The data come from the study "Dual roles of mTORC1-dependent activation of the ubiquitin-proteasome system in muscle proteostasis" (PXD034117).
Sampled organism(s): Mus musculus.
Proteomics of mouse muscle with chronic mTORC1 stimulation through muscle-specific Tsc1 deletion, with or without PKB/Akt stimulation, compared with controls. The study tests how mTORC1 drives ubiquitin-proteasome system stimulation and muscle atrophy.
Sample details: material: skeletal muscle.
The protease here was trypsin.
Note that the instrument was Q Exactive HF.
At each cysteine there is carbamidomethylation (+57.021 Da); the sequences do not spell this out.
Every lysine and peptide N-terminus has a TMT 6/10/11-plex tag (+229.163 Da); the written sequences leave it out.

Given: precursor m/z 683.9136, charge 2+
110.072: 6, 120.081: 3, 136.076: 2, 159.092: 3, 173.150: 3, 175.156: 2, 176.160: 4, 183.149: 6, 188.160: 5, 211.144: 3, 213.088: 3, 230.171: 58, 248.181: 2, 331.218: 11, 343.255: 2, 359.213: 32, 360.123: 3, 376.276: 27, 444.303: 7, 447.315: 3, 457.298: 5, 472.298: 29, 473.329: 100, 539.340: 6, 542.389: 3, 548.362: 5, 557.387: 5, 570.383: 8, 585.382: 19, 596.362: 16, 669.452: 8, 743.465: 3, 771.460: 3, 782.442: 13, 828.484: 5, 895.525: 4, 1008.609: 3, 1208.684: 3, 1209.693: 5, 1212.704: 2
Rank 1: ELLWGYK (prob. 0.99)
Molecular formula: C61[13C]8H105N11[15N]2O15
Theoretical neutral mass: 1365.8062 Da
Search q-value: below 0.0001
Observed mass: 1365.813 Da
Peak labels:
376.276: y1
539.340: y2
596.362: y3
782.442: y4
895.525: y5
1008.609: y6
359.213: b1
472.298: b2
585.382: b3
771.460: b4
828.484: b5
331.218: a1
444.303: a2
557.387: a3
743.465: a4
136.076: imm Y
159.092: imm W
230.171: cleaved tag